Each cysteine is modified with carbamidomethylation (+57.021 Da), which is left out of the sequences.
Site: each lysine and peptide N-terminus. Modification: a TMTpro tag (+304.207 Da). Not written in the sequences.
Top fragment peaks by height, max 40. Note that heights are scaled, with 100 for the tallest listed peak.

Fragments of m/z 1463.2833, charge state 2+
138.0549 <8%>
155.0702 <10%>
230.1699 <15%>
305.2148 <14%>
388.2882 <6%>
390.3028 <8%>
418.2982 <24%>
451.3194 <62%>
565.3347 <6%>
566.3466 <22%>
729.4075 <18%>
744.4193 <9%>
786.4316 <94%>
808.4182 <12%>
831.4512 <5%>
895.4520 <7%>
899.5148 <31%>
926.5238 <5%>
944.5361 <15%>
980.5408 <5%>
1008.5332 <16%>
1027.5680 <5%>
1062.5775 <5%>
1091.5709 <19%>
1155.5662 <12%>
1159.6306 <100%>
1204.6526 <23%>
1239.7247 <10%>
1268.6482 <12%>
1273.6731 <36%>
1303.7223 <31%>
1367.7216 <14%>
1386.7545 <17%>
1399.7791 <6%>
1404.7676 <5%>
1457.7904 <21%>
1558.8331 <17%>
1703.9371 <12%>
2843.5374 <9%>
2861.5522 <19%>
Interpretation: LM(+15.99)NESLM(+15.99)LVTALNPYIGYDK, probability 99%
Modified residues: oxidation on M2 and oxidation on M7; Elemental formula: C119[13C]14H215N25[15N]4O39S2; Theoretical neutral mass: 2924.5524 Da; Backbone bonds with an ion: 18 of 19; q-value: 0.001; Source protein: Fumarate hydratase, mitochondrial (LOC103055276, A0A9F2WME7); Protein positions: 154-173; Measured neutral mass: 2924.552 Da
Matched peaks: 1159.6306 = y7 | 786.4316 = y4 | 451.3194 = y1 | 1273.6731 = y8 | 899.5148 = y5 | 1303.7223 = b9-CH4SO | 418.2982 = b1 | 1204.6526 = b8-CH4SO | 566.3466 = y2 | 1457.7904 = y10 | 1091.5709 = b7-CH4SO | 729.4075 = y3 | 1558.8331 = y11 | 1386.7545 = y9 | 1008.5332 = b6 | 944.5361 = b6-CH4SO | 305.2148 = cleaved tag | 1367.7216 = b9 | 1155.5662 = b7 | 1268.6482 = b8 | 808.4182 = b4 | 744.4193 = b4-CH4SO | 390.3028 = a1 | 895.4520 = b5 | 565.3347 = b2 | 1404.7676 = b10-CH4SO | 980.5408 = a6 | 831.4512 = b5-CH4SO | 1062.5775 = y6

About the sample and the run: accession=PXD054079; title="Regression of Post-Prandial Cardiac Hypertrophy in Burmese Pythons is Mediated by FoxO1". The analysed material came from Python bivittatus. Ventricle lysed in SDS buffer, reduced/alkylated, SP3 digestion with Lys-C/trypsin, TMTpro 16-plex labelling, high-pH reversed-phase fractionation into 12 fractions, nano C18 LC on Q Exactive HF-X, HCD MS2 data-dependent top-15. Sample conditions: material: heart ventricle tissue; mixed: pooled feeding timepoints (TMT multiplex). Proteins were cut into peptides with trypsin. For these measurements the instrument was Q Exactive HF-X. The peak lists were processed by MaxQuant, which moves fragments of known charge to their 1+ m/z.